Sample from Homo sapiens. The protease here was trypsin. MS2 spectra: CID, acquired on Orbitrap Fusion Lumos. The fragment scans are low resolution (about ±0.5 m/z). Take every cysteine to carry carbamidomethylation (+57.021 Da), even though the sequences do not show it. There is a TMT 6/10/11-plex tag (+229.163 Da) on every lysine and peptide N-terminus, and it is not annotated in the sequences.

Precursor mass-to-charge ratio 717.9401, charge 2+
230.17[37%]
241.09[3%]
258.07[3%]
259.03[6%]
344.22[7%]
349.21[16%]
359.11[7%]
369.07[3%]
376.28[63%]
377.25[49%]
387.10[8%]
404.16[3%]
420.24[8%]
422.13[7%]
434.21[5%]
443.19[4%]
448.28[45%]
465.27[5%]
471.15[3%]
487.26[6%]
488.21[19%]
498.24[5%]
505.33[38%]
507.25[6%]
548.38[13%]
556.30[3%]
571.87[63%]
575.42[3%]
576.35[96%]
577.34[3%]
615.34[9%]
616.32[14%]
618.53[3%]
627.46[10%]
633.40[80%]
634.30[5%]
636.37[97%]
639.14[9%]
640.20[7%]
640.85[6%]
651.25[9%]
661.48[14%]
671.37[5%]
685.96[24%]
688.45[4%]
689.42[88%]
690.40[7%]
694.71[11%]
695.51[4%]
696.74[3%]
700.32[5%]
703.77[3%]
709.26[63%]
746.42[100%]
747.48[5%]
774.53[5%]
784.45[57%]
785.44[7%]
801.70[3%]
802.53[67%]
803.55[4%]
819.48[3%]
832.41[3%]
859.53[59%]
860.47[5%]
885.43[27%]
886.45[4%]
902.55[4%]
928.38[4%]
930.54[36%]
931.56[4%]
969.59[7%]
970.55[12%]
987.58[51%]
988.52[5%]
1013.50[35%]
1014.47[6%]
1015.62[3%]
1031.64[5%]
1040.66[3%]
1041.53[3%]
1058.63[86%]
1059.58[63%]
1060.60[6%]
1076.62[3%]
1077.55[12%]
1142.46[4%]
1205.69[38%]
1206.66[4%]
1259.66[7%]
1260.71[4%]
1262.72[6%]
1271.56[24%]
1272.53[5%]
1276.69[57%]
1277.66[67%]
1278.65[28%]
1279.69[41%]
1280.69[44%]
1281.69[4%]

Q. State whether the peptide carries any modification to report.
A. No reportable modification.

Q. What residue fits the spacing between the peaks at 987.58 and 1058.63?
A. Observed difference: 71.05. Matching residue: alanine (A). Residue mass: 71.04.

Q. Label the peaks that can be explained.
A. y1 (376.28), y2 (505.33), y3 (633.40), y4 (746.42), y5 (859.53), y6 (987.58), y7 (1058.63), b2 (448.28), b3 (576.35), b4 (689.42), b5 (802.53), b6 (930.54), y2-H2O (487.26), y2-NH3 (488.21), y3-H2O (615.34), y3-NH3 (616.32), y6-H2O (969.59), y6-NH3 (970.55), y7-H2O (1040.66), b4-H2O (671.37), b5-H2O (784.45), a1 (349.21), a2 (420.24), a3 (548.38), a4 (661.48), a5 (774.53), a6 (902.55), a7 (1031.64), parent-H2O++ (709.26), b3 iso1 (577.34), y3 iso1 (634.30), b4 iso1 (690.40), y4 iso1 (747.48), b5 iso1 (803.55), y5 iso1 (860.47), b6 iso1 (931.56), y6 iso1 (988.52)

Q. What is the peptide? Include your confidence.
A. FAQIIQEK
Conf.: 0.99

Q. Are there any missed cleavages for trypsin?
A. There are none.

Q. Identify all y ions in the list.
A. y1, y2, y3, y4, y5, y6 and y7.

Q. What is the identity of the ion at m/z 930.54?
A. m/z 930.54 = b6; the first 6 residues (FAQIIQ), charge 1+.